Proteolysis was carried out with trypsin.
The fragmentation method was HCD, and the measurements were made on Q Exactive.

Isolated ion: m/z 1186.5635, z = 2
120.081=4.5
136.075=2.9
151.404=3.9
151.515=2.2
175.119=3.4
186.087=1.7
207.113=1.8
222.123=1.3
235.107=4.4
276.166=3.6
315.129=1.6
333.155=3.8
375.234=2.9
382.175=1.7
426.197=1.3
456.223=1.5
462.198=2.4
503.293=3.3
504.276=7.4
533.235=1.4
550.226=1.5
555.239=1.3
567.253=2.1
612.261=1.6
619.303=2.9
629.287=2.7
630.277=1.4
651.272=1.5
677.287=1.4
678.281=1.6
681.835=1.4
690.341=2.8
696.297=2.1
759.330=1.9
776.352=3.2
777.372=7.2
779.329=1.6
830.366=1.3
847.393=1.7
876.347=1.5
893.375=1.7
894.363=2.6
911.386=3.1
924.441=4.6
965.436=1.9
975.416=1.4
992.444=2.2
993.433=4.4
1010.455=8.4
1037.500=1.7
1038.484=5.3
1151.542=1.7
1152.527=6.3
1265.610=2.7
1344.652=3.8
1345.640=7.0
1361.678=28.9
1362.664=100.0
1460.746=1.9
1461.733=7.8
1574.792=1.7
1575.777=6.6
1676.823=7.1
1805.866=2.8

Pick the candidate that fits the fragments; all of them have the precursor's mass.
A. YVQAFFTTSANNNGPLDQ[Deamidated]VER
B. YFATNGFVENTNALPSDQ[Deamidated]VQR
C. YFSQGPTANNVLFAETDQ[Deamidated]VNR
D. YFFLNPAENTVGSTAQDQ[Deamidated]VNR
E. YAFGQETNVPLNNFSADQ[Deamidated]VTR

Which one? E, YAFGQETNVPLNNFSADQ[Deamidated]VTR.

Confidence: 0.98
Assigned peaks: 120.08 is F immonium; 136.08 is Y immonium; 175.12 is y1; 186.09 is int(GQ); 207.11 is a2; 235.11 is b2; 276.17 is y2; 315.13 is int(GQE); 333.16 is int(FGQ); 375.23 is y3; 382.18 is b3; 462.20 is int(FGQE); 504.28 is y4; 550.23 is b5-NH3; 567.25 is b5; 619.30 is y5; 678.28 is b6-H2O; 681.84 is y12²⁺; 690.34 is y6; 696.30 is b6; 777.37 is y7; 779.33 is b7-H2O; 893.38 is b8-H2O; 894.36 is b8-NH3; 911.39 is b8; 924.44 is y8; 992.44 is b9-H2O; 993.43 is b9-NH3; 1010.46 is b9; 1038.48 is y9; 1152.53 is y10; 1265.61 is y11; 1344.65 is y12-H2O; 1345.64 is y12-NH3; 1362.66 is y12; 1461.73 is y13; 1575.78 is y14; 1676.82 is y15; 1805.87 is y16